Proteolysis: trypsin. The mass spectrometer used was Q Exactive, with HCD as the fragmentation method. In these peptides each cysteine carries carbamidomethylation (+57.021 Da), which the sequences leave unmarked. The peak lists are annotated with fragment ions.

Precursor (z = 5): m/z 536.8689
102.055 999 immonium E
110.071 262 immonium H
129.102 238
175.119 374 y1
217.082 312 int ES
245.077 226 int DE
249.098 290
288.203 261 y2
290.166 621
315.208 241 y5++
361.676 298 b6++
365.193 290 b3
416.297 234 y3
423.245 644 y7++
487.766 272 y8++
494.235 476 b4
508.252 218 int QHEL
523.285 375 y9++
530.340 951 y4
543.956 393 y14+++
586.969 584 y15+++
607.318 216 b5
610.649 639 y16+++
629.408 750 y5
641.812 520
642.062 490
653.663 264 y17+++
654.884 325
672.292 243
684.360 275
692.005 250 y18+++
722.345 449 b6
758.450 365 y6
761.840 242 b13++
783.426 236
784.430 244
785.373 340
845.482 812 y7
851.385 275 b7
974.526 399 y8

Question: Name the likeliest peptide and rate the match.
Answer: VQHELDEAEERADIAESQ[Deamidated]VNKLR
Probability: 98%

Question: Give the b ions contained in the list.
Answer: b3, b4, b5, b6, b7 and b13.

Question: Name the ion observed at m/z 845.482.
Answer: The peak at m/z 845.482 belongs to y7, i.e. the last 7 residues (SQVNKLR), charge 1+.

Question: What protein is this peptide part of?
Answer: Myosin-6 (MYH6, P13533), residues 1901 to 1923 (not unique: other genes encoding it, 1).